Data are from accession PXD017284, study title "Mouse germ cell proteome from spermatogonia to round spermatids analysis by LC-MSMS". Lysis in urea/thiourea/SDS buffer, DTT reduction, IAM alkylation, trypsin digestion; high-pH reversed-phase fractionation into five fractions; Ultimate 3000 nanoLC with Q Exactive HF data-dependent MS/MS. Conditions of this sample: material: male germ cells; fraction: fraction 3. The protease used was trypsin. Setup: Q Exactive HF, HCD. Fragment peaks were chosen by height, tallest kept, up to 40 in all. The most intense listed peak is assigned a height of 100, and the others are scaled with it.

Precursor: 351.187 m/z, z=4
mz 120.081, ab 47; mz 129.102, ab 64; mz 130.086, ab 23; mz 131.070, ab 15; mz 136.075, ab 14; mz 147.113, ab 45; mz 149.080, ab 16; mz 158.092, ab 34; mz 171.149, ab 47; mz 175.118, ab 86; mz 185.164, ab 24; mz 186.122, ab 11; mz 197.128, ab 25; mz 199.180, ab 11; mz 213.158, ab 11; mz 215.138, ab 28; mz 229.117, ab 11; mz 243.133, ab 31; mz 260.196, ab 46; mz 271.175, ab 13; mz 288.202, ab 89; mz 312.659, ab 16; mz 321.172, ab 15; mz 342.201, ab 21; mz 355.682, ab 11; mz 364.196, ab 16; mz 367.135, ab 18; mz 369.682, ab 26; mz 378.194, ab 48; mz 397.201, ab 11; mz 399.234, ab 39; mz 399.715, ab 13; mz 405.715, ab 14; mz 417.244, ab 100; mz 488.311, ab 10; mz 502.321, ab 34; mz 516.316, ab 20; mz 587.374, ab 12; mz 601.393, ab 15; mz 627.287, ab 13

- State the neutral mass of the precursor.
  Neutral mass: 1400.719 Da; formula: (m/z − 1.00728) × 4.

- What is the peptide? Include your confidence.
  KFLHDNMVEIR
Estimated confidence: 99%

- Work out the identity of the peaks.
  y3 417.244
y2 288.202
y1 175.118
b6^2 378.194
immonium F 120.081
y3-H2O 399.234
y1-NH3 158.092
int EI 243.133
int EI-CO 215.138
b6-NH3^2 369.682
int VEI 342.201
y4 516.316
int HDN 367.135
b5-NH3^2 312.659
b5^2 321.172
y2-NH3 271.175
int VE 229.117
b3-H2O^2 186.122

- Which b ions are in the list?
  b5 and b6.

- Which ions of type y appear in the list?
  y1, y2, y3 and y4.

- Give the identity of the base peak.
  At m/z 417.244: y3, corresponding to the last 3 residues (EIR), charge 1+.

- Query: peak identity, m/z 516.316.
  Peak at m/z 516.316, assigned y4: the last 4 residues (VEIR), charge 1+.